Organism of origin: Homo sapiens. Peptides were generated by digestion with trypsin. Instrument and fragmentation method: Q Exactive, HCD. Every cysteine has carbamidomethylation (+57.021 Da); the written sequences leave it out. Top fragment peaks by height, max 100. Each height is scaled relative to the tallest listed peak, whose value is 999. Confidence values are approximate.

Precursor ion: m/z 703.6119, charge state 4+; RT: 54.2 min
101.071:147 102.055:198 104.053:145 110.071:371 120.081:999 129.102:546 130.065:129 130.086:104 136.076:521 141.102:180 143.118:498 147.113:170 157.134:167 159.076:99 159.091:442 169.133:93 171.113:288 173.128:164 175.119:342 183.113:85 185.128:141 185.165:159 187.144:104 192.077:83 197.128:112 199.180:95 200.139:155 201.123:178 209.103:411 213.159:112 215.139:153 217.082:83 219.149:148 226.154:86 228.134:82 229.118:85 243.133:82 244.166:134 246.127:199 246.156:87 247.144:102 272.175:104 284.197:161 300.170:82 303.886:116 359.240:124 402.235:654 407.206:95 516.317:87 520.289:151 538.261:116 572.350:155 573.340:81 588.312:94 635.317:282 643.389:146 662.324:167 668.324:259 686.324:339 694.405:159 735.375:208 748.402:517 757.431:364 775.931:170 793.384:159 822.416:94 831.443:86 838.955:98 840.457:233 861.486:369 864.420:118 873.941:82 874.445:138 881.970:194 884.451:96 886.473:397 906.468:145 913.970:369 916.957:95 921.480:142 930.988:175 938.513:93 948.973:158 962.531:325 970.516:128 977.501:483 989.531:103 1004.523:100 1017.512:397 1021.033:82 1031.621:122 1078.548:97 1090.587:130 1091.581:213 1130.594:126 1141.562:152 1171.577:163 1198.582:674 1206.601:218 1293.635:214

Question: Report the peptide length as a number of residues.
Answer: Residue count: 24.

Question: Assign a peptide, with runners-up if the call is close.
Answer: GIIWGEDTLM[Oxidation]EYLENPKKYIPGTK (0.99)

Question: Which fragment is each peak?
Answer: 102.055: Imm-E; 104.053: Imm-M; 129.102: y1-H2O; 130.086: y1-NH3; 136.076: Imm-Y; 143.118: a2; 147.113: y1; 159.091: Imm-W; 171.113: b2; 284.197: b3; 402.235: y4; 516.317: y9(2+); 573.340: y10(2+); 694.405: y12(2+); 775.931: y13(2+); 831.443: y14-H2O(2+); 840.457: y14(2+); 881.970: y15-CH4SO(2+); 913.970: y15(2+); 938.513: y16-CH4SO(2+); 970.516: y16(2+); 1021.033: y17(2+); 1031.621: y9; 1078.548: y18(2+); 1171.577: y20(2+)
Probable second peptide in the scan: LSDETLIDIMTR (2+), giving 175.119: y1; 201.123: b2; 407.206: y3; 520.289: y4; 635.317: y5; 748.402: y6; 861.486: y7; 962.531: y8; 1091.581: y9; 1206.601: y10; 1293.635: y11